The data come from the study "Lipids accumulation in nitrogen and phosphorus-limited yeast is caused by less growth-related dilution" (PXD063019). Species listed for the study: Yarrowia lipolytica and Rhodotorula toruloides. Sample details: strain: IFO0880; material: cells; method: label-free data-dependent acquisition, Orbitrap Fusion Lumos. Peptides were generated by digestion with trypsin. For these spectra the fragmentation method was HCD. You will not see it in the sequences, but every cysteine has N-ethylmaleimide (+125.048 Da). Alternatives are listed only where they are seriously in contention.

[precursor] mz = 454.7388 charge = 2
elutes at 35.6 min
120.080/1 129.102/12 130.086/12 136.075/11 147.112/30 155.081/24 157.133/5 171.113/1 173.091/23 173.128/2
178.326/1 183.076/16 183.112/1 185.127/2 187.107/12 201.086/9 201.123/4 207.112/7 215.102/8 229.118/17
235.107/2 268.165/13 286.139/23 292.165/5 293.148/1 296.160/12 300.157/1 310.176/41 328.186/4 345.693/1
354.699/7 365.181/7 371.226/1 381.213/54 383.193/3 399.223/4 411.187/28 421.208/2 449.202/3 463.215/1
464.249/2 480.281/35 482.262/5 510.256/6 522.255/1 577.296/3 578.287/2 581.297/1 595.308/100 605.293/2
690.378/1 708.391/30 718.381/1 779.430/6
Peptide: EAIDVAYK
Confidence: 99%
Calculated mass: 907.4651 Da
Error: -2.3 ppm
Cleavages seen: 7 of 7
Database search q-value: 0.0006
Measured neutral mass: 907.463 Da
Residues whose order the peaks leave open: none
Explained peaks: 129.102 y1-H2O; 130.086 y1-NH3; 136.075 imm Y; 147.112 y1; 157.133 internal-AI-CO; 171.113 internal-VA; 173.091 a2; 183.076 b2-H2O; 185.127 internal-AI; 187.107 internal-DV-CO; 201.086 b2; 201.123 internal-ID-CO; 207.112 internal-AY-CO; 215.102 internal-DV; 229.118 internal-ID; 235.107 internal-AY; 286.139 internal-DVA; 292.165 y2-H2O; 293.148 y2-NH3; 296.160 b3-H2O; 300.157 internal-AID; 310.176 y2; 328.186 internal-IDV; 345.693 y6-H2O^2; 354.699 y6^2; 381.213 y3; 399.223 internal-AIDV; 411.187 b4-H2O; 449.202 internal-DVAY; 480.281 y4; 510.256 b5-H2O; 577.296 y5-H2O; 578.287 y5-NH3; 581.297 b6-H2O; 595.308 y5; 690.378 y6-H2O; 708.391 y6; 779.430 y7